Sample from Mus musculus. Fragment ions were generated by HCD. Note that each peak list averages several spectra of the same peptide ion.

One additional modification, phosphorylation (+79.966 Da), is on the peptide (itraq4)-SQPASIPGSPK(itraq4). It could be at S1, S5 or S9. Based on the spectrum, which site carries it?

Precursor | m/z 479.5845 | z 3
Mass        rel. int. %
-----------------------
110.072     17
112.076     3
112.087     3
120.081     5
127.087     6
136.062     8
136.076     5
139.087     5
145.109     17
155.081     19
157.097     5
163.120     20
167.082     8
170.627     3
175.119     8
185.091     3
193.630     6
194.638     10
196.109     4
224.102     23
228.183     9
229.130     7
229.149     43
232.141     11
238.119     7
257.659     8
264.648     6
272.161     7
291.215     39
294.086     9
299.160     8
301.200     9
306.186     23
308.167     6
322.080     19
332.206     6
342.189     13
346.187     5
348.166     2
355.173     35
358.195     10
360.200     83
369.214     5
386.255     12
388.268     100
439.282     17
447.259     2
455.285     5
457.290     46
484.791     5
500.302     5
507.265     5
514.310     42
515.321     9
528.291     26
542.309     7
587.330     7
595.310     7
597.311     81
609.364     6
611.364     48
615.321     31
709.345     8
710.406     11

The position is S9, as in (itraq4)-SQPASIPGS(ph)PK(itraq4). For y5^2 at 355.173, b5 at 615.321 and y5 at 709.345, S9 gives a match and placement on S5 gives none. The assignment to S9 agrees with y5^2 at 355.173, b2 at 360.200 and b5 at 615.321, while the assignment to S1 does not.

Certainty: 99%
Marked peaks:
ion	m/z
internal-PG-CO	127.087
intact tag	145.109
internal-PG	155.081
y2^2	194.638
y3-H3PO4^2	229.149
b1	232.141
y4-H3PO4^2	257.659
internal-ASI	272.161
y1	291.215
y5-H3PO4^2	306.186
internal-PGS(ph)	322.080
a2	332.206
b2-H2O	342.189
y5^2	355.173
b2	360.200
internal-PASI	369.214
y2	388.268
y3-H3PO4	457.290
a4	500.302
y4-H3PO4	514.310
y4-H3PO4 M+1	515.321
b4	528.291
a5	587.330
b5-H2O	597.311
y5-H3PO4	611.364
b5	615.321
y5	709.345